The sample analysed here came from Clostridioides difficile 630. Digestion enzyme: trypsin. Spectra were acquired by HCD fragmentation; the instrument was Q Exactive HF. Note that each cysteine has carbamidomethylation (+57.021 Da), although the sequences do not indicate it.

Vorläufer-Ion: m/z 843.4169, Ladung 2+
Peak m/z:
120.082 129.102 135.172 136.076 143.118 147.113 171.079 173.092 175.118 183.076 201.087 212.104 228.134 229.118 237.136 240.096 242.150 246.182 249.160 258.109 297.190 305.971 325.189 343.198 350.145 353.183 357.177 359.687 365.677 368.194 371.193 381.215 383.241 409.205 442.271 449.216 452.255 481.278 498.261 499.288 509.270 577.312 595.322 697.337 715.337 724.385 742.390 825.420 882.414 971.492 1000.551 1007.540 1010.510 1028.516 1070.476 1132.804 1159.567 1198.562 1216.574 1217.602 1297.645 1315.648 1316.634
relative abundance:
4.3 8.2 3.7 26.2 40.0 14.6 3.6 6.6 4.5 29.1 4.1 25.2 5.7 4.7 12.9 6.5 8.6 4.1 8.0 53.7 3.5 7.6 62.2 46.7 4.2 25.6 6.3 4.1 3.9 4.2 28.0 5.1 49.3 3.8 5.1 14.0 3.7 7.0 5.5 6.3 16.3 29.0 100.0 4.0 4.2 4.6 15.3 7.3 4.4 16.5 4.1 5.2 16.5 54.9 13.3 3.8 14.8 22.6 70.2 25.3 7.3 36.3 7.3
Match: EAGIVGMGGATFPN[+0.9840]HVK [confident, 99%]
Molecular formula: C74H116N20O23S
Theoretical neutral mass: 1684.8243 Da
Matched intensity: 68%
Backbone bonds with an ion: 13 of 16
From protein: Ion-translocating oxidoreductase complex subunit C (rnfC, Q18AZ5)
Position in protein: 130-146
Protein's organism: Clostridioides difficile
Peak annotations: 120.082 [F immonium]; 129.102 [y1-18]; 147.113 [y1]; 173.092 [a2]; 183.076 [b2-18]; 201.087 [b2]; 237.136 [int HV]; 240.096 [b3-18]; 242.150 [int AGI]; 246.182 [y2]; 258.109 [b3]; 343.198 [a4]; 350.145 [int PN[+0.9840]H]; 353.183 [b4-18]; 371.193 [b4]; 383.241 [y3]; 449.216 [int PN[+0.9840]HV]; 452.255 [b5-18]; 498.261 [y4]; 509.270 [b6-18]; 595.322 [y5]; 697.337 [b8-18]; 715.337 [b8]; 742.390 [y6]; 825.420 [y7-18]; 971.492 [y9]; 1010.510 [y10-18]; 1028.516 [y10]; 1159.567 [y11]; 1198.562 [y12-18]; 1216.574 [y12]; 1297.645 [y13-18]; 1315.648 [y13]